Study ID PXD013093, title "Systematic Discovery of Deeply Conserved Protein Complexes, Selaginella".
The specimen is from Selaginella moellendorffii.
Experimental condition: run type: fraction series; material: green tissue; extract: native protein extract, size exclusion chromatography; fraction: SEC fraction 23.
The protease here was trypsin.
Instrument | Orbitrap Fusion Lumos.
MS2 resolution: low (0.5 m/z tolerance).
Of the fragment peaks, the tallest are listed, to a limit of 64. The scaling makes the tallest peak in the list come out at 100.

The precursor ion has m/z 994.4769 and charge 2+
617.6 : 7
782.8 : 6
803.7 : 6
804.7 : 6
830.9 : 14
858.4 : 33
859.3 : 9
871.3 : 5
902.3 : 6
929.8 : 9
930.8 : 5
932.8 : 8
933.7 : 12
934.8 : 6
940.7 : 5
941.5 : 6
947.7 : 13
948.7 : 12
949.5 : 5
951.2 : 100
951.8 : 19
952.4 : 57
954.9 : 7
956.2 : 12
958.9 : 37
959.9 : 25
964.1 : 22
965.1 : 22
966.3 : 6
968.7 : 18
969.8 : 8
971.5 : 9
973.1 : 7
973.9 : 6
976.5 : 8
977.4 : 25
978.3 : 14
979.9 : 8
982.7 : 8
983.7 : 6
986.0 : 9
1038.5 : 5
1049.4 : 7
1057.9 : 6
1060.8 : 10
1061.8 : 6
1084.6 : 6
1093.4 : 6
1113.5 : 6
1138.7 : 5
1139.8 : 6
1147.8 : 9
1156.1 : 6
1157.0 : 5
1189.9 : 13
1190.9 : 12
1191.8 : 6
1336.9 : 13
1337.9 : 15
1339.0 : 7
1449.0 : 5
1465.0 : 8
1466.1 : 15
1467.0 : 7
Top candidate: GYGFVQFEQEDAAQSAIK
Est. probability: 0.90
PTMs: none; Chemical formula: C89H130N22O30; Theoretical neutral mass: 1986.9323 Da; Bond coverage: 7 of 17; Precursor neutral mass: 1986.939 Da
Explained peaks: 617.6 = y6, 803.7 = y8, 932.8 = y9, 1060.8 = y10, 1189.9 = y11, 1336.9 = y12, 1465.0 = y13, 1038.5 = b9-H2O, 1061.8 = y10 13C, 1190.9 = y11 13C